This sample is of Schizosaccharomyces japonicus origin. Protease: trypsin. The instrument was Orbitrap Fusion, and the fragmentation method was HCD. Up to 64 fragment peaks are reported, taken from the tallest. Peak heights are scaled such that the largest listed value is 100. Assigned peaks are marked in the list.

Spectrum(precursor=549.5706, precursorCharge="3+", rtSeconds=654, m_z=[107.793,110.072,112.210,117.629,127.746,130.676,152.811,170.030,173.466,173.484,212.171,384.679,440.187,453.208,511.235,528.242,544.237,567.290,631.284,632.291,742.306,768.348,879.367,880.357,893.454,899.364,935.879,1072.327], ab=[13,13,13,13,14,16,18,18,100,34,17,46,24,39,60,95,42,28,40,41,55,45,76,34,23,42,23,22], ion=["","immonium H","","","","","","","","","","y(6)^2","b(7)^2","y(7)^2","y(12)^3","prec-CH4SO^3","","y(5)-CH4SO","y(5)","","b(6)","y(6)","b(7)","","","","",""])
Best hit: DDREPEHHDRPPM[Oxidation]
ID confidence: medium, 75%
Competing matches: anything else - very low, 25%
Neutral mass: 1645.690 Da